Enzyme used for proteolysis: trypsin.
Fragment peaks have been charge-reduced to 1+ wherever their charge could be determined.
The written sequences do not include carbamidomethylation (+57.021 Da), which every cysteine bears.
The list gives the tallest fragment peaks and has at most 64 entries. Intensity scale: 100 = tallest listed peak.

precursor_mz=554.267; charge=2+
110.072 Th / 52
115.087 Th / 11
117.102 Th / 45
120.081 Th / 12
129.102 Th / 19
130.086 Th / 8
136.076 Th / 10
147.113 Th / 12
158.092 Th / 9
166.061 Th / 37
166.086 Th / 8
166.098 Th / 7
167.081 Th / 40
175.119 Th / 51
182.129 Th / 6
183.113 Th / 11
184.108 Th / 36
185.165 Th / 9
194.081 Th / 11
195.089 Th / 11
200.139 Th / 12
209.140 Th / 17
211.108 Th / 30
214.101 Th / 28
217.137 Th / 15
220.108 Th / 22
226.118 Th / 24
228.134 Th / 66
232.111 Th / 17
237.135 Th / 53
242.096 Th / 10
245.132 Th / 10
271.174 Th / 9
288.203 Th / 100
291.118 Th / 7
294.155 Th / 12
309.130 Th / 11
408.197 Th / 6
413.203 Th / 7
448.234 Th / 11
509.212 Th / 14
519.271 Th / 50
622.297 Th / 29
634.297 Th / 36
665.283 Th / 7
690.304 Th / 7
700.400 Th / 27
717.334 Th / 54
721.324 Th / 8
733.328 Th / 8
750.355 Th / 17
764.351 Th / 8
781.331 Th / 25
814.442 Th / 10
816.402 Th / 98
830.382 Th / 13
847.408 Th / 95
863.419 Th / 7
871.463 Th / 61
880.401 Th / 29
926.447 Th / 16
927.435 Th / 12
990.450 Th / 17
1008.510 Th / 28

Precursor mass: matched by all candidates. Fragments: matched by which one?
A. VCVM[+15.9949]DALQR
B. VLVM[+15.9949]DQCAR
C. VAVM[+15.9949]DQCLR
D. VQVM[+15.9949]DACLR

Pick D, VQVM[+15.9949]DACLR.

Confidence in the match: 0.99
Peak labels: 175.119 y1 | 288.203 y2 | 448.234 y3 | 519.271 y4 | 634.297 y5 | 781.331 y6 | 880.401 y7 | 228.134 b2 | 158.092 y1-NH3 | 271.174 y2-NH3 | 717.334 y6-CH4SO | 816.402 y7-CH4SO | 990.450 y8-H2O | 211.108 b2-NH3 | 200.139 a2